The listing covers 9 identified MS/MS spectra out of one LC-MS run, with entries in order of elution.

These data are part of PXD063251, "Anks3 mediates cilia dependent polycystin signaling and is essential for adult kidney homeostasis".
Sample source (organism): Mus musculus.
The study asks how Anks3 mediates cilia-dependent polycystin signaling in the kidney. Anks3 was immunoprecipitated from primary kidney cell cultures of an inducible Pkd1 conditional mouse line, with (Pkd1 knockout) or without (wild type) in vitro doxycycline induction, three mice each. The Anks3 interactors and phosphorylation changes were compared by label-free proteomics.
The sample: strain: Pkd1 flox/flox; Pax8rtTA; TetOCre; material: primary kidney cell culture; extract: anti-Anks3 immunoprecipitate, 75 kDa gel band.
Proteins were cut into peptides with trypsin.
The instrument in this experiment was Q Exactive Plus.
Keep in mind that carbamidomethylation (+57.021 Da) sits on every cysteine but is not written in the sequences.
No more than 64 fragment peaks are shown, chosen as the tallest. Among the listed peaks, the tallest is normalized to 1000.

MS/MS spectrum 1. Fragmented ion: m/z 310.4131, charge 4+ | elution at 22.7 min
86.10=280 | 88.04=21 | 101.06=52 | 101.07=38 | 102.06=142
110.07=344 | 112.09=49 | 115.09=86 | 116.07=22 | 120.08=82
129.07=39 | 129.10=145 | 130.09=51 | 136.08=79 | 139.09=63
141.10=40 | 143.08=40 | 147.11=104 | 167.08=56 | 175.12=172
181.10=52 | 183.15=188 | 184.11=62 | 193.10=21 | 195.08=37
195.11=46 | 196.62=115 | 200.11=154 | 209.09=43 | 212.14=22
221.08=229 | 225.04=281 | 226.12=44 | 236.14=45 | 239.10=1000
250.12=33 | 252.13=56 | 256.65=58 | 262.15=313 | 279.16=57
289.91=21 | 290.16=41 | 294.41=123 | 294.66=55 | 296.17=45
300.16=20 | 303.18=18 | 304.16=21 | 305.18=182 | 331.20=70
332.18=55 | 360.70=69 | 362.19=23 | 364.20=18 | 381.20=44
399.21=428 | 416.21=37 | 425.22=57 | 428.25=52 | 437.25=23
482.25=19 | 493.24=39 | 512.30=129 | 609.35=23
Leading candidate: M[+15.9949]KPQEPIHSR (confidence 99%)
Mods: oxidation on M1; Monoisotopic mass: 1237.6237 Da; Error: -0.4 ppm
Peak labels:
175.12: y1
262.15: y2
399.21: y3
200.11: y3++
512.30: y4
256.65: y4++
609.35: y5
305.18: y5++
482.25: y8++
381.20: y3-H2O
296.17: y5-H2O++
360.70: y6-H2O++
425.22: y7-NH3++
212.14: b2-CH4SO
437.25: b4-CH4SO
294.41: prec-CH4SO++++
86.10: L/I immonium
101.07: Q immonium
102.06: E immonium
110.07: H immonium
112.09: R-NH3 immonium
294.66: prec-CH4SO++++ 13C

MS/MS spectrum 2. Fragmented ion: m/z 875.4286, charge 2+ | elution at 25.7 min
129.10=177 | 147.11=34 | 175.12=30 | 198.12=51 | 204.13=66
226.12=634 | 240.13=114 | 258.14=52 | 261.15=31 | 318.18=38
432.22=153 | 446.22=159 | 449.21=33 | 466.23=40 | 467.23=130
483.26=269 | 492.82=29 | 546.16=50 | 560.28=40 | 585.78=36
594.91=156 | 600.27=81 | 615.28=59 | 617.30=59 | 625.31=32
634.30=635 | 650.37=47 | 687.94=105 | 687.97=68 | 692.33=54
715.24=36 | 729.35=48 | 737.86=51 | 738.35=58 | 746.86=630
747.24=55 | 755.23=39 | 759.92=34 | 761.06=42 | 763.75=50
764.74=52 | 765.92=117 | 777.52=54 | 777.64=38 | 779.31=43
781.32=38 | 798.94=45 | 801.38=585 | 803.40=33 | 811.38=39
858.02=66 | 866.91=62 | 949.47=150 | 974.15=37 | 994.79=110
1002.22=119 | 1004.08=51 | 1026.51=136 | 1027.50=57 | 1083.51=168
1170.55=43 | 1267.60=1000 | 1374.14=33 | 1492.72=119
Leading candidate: KEPQPSGPQPSGGAGGGGGK (confidence 99%)
Mods: none; Monoisotopic mass: 1748.8442 Da; Error: -0.9 ppm
Peak labels:
147.11: y1
204.13: y2
261.15: y3
318.18: y4
432.22: y6
560.28: y8
617.30: y9
801.38: y11
1026.51: y13
1083.51: y14
1170.55: y15
585.78: y15++
1267.60: y16
634.30: y16++
1492.72: y18
746.86: y18++
811.38: y19++
258.14: b2
483.26: b4
949.47: b9
129.10: y1-H2O
600.27: y9-NH3
625.31: y16-H2O++
737.86: y18-H2O++
738.35: y18-NH3++
240.13: b2-H2O
466.23: b4-NH3
803.40: b8-H2O
866.91: prec-NH3++
198.12: PQ-CO internal
226.12: PQ internal
467.23: PQPSG internal

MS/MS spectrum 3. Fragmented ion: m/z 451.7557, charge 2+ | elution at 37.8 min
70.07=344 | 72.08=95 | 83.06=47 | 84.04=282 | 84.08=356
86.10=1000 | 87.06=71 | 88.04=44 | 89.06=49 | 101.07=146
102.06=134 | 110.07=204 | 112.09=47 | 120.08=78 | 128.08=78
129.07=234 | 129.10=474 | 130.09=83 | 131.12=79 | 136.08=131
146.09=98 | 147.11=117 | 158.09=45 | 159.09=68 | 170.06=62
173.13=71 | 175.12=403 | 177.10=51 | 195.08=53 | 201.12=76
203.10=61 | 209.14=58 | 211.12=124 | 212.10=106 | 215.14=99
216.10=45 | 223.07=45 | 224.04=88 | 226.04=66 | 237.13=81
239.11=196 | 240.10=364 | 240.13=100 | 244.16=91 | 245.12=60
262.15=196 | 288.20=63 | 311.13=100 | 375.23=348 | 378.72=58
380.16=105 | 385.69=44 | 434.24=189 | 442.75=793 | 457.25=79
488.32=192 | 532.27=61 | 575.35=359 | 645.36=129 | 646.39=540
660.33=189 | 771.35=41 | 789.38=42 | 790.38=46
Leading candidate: QQASIISR (confidence 99%)
Mods: none; Monoisotopic mass: 901.4981 Da; Error: -1.4 ppm
Peak labels:
175.12: y1
262.15: y2
375.23: y3
488.32: y4
575.35: y5
646.39: y6
158.09: y1-NH3
245.12: y2-NH3
378.72: y7-H2O++
239.11: b2-H2O
240.10: b2-NH3
311.13: b3-NH3
101.07: a1
442.75: prec-H2O++
173.13: SI-CO internal
201.12: SI internal
84.04: Q-NH3 immonium
86.10: L/I immonium
112.09: R-NH3 immonium

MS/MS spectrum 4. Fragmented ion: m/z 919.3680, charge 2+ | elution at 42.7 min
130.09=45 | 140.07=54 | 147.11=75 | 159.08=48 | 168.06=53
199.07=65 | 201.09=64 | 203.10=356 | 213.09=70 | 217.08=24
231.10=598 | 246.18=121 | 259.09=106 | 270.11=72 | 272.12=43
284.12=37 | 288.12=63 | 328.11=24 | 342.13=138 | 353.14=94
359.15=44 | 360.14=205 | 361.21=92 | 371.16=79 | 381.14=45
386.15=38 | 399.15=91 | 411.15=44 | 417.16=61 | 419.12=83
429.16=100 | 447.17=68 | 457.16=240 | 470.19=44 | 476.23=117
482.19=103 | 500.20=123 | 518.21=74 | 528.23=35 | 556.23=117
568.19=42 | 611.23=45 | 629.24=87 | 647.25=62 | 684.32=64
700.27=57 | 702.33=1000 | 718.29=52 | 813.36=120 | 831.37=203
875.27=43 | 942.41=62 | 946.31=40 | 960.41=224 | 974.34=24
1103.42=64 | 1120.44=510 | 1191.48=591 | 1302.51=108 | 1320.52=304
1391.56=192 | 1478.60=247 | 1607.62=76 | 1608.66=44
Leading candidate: TEESAEACEEPEDDVK (confidence 99%)
Mods: only the fixed ones; Monoisotopic mass: 1836.7207 Da; Error: +0.4 ppm
Peak labels:
147.11: y1
246.18: y2
361.21: y3
476.23: y4
702.33: y6
831.37: y7
960.41: y8
1120.44: y9
1191.48: y10
1320.52: y11
1391.56: y12
1478.60: y13
231.10: b2
360.14: b3
447.17: b4
518.21: b5
647.25: b6
718.29: b7
130.09: y1-NH3
684.32: y6-H2O
813.36: y7-H2O
942.41: y8-H2O
1103.42: y9-NH3
1302.51: y11-H2O
213.09: b2-H2O
342.13: b3-H2O
429.16: b4-H2O
500.20: b5-H2O
629.24: b6-H2O
700.27: b7-H2O
203.10: a2
159.08: SA internal
199.07: ES-H2O internal
201.09: AE internal
217.08: ES internal
259.09: EE internal
270.11: ESA-H2O internal
272.12: AEA internal
288.12: ESA internal
359.15: SAEA internal
417.16: EESA internal
419.12: CEE internal
457.16: PEDD internal
556.23: PEDDV internal

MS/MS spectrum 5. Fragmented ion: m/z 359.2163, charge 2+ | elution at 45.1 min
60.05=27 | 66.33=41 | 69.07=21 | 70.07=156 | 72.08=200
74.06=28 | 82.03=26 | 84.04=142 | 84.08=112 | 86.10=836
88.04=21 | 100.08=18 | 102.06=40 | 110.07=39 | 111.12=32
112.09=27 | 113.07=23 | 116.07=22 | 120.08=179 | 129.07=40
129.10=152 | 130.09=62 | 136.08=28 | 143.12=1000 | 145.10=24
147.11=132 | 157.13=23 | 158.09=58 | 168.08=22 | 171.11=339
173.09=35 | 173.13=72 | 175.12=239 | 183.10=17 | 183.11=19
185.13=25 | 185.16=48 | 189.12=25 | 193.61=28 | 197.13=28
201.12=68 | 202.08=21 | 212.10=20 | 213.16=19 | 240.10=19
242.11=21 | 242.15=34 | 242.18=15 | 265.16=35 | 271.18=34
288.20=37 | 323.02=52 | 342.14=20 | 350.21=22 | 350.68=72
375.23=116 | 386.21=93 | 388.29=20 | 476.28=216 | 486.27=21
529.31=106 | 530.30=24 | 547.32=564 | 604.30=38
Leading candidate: GLATSLR (confidence 95%)
Mods: none; Monoisotopic mass: 716.4181 Da; Error: -0.1 ppm
Peak labels:
175.12: y1
288.20: y2
375.23: y3
476.28: y4
547.32: y5
171.11: b2
242.15: b3
158.09: y1-NH3
271.18: y2-NH3
529.31: y5-H2O
265.16: y5-H2O++
143.12: a2
350.21: prec-H2O++
145.10: AT-CO internal
157.13: LA-CO internal
173.09: AT internal
173.13: SL-CO internal
183.11: SL-H2O internal
185.13: LA internal
201.12: SL internal
60.05: S immonium
74.06: T immonium
86.10: L/I immonium
112.09: R-NH3 immonium

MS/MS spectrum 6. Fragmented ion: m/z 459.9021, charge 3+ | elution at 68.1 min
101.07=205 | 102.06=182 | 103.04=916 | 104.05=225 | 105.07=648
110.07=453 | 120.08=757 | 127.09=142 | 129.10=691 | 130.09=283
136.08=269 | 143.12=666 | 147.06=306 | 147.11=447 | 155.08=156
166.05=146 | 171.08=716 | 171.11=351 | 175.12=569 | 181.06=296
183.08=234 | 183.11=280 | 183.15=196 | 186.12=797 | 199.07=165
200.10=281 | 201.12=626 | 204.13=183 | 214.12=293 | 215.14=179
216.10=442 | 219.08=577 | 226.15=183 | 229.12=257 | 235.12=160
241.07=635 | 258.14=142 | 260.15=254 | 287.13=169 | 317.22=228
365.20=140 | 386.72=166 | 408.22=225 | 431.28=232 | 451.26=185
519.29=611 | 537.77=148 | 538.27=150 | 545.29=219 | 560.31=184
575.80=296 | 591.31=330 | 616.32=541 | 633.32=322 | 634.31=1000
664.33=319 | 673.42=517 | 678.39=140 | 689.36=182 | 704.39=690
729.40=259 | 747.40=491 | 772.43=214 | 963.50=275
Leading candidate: SQAQSFIAHNFK (confidence 99%)
Mods: none; Monoisotopic mass: 1376.6837 Da; Error: +0.6 ppm
Peak labels:
147.11: y1
408.22: y3
545.29: y4
616.32: y5
729.40: y6
365.20: y6++
963.50: y8
216.10: b2
287.13: b3
129.10: y1-H2O
130.09: y1-NH3
537.77: y9-NH3++
199.07: b2-NH3
101.07: Q immonium
110.07: H immonium
120.08: F immonium

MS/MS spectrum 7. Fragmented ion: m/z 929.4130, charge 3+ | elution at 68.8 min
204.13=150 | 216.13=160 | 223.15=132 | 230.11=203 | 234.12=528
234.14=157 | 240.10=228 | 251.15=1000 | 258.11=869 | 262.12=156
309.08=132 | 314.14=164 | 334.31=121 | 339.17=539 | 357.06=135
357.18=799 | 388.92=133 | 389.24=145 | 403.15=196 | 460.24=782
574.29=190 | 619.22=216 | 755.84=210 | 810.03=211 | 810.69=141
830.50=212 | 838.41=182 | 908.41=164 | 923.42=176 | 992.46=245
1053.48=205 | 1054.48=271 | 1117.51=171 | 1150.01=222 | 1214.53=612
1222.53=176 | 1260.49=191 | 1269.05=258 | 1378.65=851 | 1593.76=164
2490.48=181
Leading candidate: QEVPM[+15.9949]CTDSESKPEVSQYTNPESK (confidence 90%)
Mods: oxidation on M5; Monoisotopic mass: 2785.2059 Da; Error: +4.1 ppm
Peak labels:
234.14: y2
460.24: y4
574.29: y5
838.41: y7
1053.48: y9
1378.65: y12
1593.76: y14
810.69: y21+++
258.11: b2
357.18: b3
216.13: y2-H2O
240.10: b2-H2O
339.17: b3-H2O
230.11: a2
923.42: prec-H2O+++
314.14: PES internal
1054.48: y9 13C

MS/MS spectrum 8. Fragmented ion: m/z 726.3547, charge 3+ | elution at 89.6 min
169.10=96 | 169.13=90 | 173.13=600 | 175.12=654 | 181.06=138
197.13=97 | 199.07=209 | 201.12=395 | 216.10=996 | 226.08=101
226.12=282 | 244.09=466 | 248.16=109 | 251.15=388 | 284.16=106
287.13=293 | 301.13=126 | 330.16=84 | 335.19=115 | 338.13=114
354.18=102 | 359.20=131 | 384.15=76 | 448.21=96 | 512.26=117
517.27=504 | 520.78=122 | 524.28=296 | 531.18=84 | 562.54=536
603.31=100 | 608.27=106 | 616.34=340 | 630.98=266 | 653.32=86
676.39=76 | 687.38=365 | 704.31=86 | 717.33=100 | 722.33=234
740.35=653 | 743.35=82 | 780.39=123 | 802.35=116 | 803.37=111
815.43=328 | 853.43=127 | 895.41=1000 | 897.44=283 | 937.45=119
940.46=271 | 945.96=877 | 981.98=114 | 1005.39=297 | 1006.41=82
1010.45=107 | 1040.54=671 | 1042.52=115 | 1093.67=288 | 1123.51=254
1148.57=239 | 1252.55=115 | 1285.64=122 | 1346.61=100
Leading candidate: SQAPPTFYHGASQELDLSTK (confidence 90%)
Mods: none; Monoisotopic mass: 2176.0437 Da; Error: -0.6 ppm
Peak labels:
248.16: y2
335.19: y3
676.39: y6
1148.57: y11
1285.64: y12
897.44: y16++
945.96: y17++
630.98: y17+++
216.10: b2
287.13: b3
937.45: y17-NH3++
199.07: b2-NH3
743.35: PPTFYH internal

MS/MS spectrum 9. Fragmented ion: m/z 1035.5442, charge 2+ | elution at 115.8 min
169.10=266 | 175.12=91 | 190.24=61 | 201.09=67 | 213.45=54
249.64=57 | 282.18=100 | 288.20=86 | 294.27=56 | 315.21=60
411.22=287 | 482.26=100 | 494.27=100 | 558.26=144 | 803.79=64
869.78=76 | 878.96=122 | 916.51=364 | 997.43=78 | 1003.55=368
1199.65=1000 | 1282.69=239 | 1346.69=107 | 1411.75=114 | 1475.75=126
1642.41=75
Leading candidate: EALPALEM[+15.9949]PVSPVTTTEIR (confidence 99%)
Mods: oxidation on M8; Monoisotopic mass: 2069.0715 Da; Error: +1.2 ppm
Peak labels:
175.12: y1
288.20: y2
916.51: y8
1003.55: y9
1199.65: y11
1346.69: y12
1475.75: y13
878.96: y16++
201.09: b2
411.22: b4
482.26: b5
1411.75: y13-CH4SO
169.10: PA internal
282.18: ALP internal
558.26: PALEM[+15.9949] internal